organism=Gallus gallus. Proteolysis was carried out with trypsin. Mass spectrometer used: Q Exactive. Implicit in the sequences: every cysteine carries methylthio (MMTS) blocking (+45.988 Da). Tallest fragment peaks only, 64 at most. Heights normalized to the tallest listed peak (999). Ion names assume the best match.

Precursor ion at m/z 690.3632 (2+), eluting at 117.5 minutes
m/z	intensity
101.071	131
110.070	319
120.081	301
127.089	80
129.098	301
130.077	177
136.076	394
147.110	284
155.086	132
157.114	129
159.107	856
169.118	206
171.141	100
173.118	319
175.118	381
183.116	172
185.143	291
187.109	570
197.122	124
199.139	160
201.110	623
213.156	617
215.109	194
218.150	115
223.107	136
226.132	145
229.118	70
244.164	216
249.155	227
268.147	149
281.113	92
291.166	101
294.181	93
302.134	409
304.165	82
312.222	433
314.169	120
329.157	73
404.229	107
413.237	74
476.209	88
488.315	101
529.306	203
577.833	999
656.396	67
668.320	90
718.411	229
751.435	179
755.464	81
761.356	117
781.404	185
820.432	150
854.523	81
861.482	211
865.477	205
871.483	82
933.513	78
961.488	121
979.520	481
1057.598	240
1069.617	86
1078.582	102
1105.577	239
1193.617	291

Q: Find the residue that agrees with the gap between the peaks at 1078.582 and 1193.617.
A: Difference 115.035, in line with aspartate (D) (residue mass 115.027).

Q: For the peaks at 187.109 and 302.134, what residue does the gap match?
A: Observed 115.025, residue mass 115.027, matched to aspartate (D).

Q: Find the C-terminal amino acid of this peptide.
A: It is arginine (R).

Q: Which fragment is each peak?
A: 120.081: imm. F, 175.118: y1, 187.109: b2, 302.134: b3, 314.169: internal VDV, 476.209: internal DVNF, 488.315: y4, 718.411: y6, 865.477: y7, 979.520: y8, 1078.582: y9, 1193.617: y10

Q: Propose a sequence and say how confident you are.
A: SVDVNFTESLLR
Probability: 99%

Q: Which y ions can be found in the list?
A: y1, y4, y6, y7, y8, y9 and y10.

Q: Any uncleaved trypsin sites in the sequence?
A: Missed sites: 0.